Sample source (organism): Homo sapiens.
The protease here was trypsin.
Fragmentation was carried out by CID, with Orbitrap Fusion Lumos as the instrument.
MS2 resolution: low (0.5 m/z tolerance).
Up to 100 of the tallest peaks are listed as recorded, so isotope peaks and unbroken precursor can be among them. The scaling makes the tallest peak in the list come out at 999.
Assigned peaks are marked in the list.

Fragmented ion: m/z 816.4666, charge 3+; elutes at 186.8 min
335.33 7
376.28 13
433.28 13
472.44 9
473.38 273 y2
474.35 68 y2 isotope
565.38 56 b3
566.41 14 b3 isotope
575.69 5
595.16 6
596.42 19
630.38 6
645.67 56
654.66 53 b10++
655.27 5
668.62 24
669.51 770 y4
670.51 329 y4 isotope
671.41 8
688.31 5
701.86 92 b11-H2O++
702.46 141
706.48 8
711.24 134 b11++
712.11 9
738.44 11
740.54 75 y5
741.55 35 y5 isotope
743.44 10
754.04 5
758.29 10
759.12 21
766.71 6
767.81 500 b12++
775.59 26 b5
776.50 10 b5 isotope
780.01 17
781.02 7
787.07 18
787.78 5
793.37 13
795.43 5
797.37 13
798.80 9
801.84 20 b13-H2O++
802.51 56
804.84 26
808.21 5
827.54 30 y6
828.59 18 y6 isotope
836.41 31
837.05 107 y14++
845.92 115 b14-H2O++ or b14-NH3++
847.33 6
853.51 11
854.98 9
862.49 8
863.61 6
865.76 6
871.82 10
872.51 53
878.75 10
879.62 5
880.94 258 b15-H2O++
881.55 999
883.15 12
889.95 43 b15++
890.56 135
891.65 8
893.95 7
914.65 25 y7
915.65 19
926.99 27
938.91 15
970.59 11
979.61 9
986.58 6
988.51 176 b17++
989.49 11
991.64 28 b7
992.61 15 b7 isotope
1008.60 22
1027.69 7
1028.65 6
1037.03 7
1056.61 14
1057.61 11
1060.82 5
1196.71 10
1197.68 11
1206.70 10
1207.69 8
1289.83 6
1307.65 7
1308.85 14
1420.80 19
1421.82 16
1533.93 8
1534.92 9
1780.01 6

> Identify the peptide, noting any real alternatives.
[TMT6plex]-TSFPLSESQTLLSSAPVPK[TMT6plex] (99%)

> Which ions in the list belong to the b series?
b3, b5, b7, b10, b11, b12, b15 and b17.

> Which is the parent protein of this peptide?
GON-4-like protein (GON4L, Q3T8J9), residues 1081 to 1099 (other genes whose proteins hold it: 1).

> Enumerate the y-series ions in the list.
y2, y4, y5, y6, y7 and y14.

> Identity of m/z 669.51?
m/z 669.51 is identified as y4, representing the last 4 residues (PVPK), charge 1+.